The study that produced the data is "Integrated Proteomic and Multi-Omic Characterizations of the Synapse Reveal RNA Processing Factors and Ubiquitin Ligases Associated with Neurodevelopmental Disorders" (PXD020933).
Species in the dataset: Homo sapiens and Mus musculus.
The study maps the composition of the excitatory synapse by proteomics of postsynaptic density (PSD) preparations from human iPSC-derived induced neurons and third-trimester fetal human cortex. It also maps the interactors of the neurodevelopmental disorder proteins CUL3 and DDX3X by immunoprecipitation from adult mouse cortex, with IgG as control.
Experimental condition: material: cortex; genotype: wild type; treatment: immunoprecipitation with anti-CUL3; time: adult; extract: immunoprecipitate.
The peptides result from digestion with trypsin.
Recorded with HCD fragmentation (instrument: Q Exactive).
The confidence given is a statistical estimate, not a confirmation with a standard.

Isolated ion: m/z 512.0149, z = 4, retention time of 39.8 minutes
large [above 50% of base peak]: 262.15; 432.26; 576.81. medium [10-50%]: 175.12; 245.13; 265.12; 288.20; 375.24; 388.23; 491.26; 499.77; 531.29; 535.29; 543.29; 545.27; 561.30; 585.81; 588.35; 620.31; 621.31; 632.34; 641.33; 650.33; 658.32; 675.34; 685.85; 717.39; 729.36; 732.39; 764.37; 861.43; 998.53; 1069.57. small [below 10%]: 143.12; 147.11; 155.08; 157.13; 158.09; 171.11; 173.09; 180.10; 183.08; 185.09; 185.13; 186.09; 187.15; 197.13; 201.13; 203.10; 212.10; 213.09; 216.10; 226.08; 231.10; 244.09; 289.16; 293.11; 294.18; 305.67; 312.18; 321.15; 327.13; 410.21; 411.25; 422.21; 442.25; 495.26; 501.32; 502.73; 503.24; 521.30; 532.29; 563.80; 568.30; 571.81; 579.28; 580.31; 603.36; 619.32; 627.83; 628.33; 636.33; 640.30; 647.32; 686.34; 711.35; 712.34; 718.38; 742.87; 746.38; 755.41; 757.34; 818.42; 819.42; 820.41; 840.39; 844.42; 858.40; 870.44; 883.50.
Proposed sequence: KLQRELDDATEANEGLSR
Assignment confidence: 0.99
Molecular formula: C83H141N27O33
Calculated mass: 2044.0185 Da
Precursor error: +5.9 ppm
Intensity explained: 58%
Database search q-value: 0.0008
Observed mass: 2044.030 Da
Peak labels: 143.12 internal-GL-CO; 155.08 internal-AT-H2O; 158.09 y1-NH3; 171.11 internal-GL; 173.09 internal-AT; 175.12 y1; 186.09 internal-AN; 201.13 internal-LS; 203.10 internal-TE-CO; 213.09 internal-TE-H2O; 216.10 internal-NE-CO; 226.08 internal-NE-H2O; 231.10 internal-TE; 244.09 internal-NE; 245.13 y2-NH3; 262.15 y2; 375.24 y3; 432.26 y4; 442.25 b7++; 491.26 b8-NH3++; 499.77 b8++; 535.29 b9++; 543.29 y5-H2O; 561.30 y5; 576.81 b10-H2O++; 585.81 b10++; 641.33 b11-H2O++; 650.33 b11++; 658.32 y6-NH3; 675.34 y6; 685.85 b12++; 729.36 y7-NH3; 742.87 b13++; 746.38 y7; 858.40 y8-NH3; 883.50 b7; 998.53 b8; 1069.57 b9